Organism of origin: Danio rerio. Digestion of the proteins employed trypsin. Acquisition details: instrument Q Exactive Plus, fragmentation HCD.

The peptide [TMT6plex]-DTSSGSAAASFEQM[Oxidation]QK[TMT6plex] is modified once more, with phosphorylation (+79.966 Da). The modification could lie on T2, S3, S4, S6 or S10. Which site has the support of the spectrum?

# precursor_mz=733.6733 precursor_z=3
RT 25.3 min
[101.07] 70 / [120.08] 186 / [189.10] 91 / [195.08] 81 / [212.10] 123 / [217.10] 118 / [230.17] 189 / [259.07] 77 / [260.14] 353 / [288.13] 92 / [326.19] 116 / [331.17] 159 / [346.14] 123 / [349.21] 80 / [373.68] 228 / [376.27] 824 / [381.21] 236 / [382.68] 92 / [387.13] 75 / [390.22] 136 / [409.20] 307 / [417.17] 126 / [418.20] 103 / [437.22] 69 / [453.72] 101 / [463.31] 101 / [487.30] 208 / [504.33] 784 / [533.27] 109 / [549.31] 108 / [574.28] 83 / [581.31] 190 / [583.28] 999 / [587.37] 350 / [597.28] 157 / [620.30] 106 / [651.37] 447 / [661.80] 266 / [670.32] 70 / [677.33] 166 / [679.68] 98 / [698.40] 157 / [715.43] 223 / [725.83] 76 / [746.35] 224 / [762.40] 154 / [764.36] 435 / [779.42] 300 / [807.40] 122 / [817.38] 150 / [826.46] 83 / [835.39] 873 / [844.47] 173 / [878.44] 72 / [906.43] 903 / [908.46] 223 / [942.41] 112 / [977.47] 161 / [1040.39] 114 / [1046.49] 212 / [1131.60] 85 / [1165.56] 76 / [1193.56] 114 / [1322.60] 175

Localized to S10: [TMT6plex]-DTSSGSAAAS[Phospho]FEQM[Oxidation]QK[TMT6plex]. Judged by b6 at 764.36, b7 at 835.39 and b8 at 906.43, the fit is to S10 and not to S6. It is S10, and not S4, that fits b6 at 764.36, b7 at 835.39 and b8 at 906.43. A fit to b6 at 764.36, b7 at 835.39 and b8 at 906.43 is obtained with S10 and not with S3.

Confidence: 99%
Marked peaks: 101.07 -> imm(Q); 120.08 -> imm(F); 230.17 -> intact tag; 326.19 -> y3^2+; 376.27 -> y1; 390.22 -> y4^2+; 487.30 -> y2-NH3; 504.33 -> y2; 533.27 -> b3; 587.37 -> y3-CH4SO; 620.30 -> b4; 651.37 -> y3; 677.33 -> b5; 715.43 -> y4-CH4SO; 746.35 -> b6-H2O; 762.40 -> y4-NH3; 764.36 -> b6; 779.42 -> y4; 807.40 -> a7; 817.38 -> b7-H2O; 835.39 -> b7; 844.47 -> y5-CH4SO; 878.44 -> a8; 906.43 -> b8; 908.46 -> y5; 977.47 -> b9; 1046.49 -> b10-H3PO4; 1193.56 -> b11-H3PO4; 1322.60 -> b12-H3PO4